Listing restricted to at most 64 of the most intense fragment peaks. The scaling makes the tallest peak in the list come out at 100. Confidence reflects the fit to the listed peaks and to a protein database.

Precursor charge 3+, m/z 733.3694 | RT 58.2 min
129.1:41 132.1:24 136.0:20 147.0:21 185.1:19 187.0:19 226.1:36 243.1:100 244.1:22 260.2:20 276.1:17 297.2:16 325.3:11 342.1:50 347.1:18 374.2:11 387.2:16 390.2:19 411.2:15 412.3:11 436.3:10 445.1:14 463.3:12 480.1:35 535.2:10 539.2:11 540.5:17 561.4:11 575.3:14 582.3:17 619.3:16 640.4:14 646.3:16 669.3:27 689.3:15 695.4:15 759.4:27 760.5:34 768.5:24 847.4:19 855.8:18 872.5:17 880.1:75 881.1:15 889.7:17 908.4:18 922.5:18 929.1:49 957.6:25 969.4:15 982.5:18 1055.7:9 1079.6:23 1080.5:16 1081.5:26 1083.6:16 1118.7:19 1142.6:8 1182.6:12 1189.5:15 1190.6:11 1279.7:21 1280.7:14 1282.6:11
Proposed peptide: NQVPAQNS[Phospho]PVTTLVSHANIK
Assignment confidence: fairly high, 95%
Modified residues: phosphorylation on S8
Share of listed intensity explained: 44%
Precursor neutral mass: 2197.086 Da
Residues the ladder does not order: N1-Q2, P4-S8, T12-L13
Peak assignments:
- 129.1: y(1)-H2O
- 147.0: y(1)
- 226.1: b(2)-NH3
- 243.1: b(2)
- 260.2: y(2)
- 342.1: b(3)
- 374.2: y(3)
- 411.2: a(4) or b(8)-H3PO4++
- 445.1: y(4)
- 582.3: y(5)
- 640.4: y(12)++
- 669.3: y(6)
- 768.5: y(7)
- 880.1: y(17)-H3PO4++ or y(16)++
- 929.1: y(17)++
- 982.5: y(9)
- 1083.6: y(10)
- 1182.6: y(11)
- 1279.7: y(12)
- 1280.7: y(12) 13C

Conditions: Species of origin: Xenopus laevis. Experimental condition: material: egg extract; extract: biotinylated H3.3 N-terminal tail peptide pull-down, streptavidin beads. Cleavage enzyme: trypsin. Acquired on Orbitrap Fusion with HCD. The fragment scans are low resolution (about ±0.5 m/z).